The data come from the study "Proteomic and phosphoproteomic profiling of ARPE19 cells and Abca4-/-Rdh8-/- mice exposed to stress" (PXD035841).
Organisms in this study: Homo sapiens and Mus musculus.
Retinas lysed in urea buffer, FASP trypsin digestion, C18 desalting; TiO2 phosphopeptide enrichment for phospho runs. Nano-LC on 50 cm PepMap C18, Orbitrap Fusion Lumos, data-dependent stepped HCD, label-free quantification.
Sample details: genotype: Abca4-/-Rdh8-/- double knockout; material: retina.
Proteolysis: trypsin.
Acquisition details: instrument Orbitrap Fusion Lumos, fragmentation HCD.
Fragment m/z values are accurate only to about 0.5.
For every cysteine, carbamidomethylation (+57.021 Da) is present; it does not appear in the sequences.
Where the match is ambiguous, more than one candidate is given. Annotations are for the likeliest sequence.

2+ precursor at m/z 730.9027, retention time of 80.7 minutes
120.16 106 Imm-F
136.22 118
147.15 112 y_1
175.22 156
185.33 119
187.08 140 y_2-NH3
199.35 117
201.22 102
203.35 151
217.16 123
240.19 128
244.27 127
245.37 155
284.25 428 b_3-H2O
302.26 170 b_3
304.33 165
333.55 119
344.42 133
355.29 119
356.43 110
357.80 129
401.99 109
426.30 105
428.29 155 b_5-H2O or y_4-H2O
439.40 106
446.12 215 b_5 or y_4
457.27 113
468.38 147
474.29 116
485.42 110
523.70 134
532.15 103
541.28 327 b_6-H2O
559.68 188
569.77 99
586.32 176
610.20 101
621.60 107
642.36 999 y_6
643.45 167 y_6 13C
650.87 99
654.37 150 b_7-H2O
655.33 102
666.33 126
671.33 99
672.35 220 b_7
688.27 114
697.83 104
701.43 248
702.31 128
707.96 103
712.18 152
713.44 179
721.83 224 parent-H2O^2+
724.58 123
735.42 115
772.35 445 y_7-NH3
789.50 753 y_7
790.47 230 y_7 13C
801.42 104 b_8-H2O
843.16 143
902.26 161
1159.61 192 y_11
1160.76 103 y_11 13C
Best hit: DSVGSLLFPVIEGK
ID confidence: 0.99
Modified residues: none
Matched intensity: 48%
Cleavages seen: 4 of 13
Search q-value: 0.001
Protein: Phosphatidylinositol glycan anchor biosynthesis, class G (Pigg, D3Z3Y1)
Position in protein: 329-342
Taxon: Mus musculus
Measured neutral mass: 1459.791 Da
Residues whose order the peaks leave open: D1-V3, G4-L7, P9-G13